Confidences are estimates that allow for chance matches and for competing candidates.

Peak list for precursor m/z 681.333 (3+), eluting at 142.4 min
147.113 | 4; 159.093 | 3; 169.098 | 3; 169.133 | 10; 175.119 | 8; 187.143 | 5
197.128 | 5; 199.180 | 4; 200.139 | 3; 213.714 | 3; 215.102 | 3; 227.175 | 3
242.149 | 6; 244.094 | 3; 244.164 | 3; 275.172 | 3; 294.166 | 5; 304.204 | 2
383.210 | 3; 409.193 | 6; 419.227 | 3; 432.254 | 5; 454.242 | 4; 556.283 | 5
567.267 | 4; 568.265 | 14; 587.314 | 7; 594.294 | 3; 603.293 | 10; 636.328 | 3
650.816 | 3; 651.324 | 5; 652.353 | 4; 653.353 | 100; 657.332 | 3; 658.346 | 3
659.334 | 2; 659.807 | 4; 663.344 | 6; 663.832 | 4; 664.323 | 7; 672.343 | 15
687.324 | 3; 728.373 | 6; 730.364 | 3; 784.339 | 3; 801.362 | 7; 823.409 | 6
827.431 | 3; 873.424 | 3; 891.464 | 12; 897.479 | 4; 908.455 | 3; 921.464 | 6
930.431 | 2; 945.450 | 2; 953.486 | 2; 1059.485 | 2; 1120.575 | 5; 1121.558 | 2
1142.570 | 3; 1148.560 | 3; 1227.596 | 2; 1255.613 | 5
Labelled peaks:
- 147.113: y1
- 275.172: y2
- 556.283: y5
- 657.332: b6
- 687.324: y6
- 728.373: b7
- 784.339: y7-NH3
- 801.362: y7
- 827.431: b8
- 953.486: b10-H2O
- 1142.570: b13
Candidates:
1) AFTHTVAVSGGGGVNMGSHQK - 90%
Elemental formula: C86H136N28O28S
Monoisotopic mass: 2040.9800 Da
Matched intensity: 11%
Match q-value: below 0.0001
Protein match: Gamma-adducin isoform a (ADD3, U3C1U3)
Measured neutral mass: 2040.977 Da
Residues whose order the peaks leave open: A1-V6, S9-G13, G17-H19

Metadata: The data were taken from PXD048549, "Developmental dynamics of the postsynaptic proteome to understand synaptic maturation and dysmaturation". The study covers Callithrix jacchus and Mus musculus. Sample details: health: normal; time: adult; extract: postsynaptic density fraction. The proteins underwent trypsin digestion. Instrument: Q Exactive HF-X, HCD.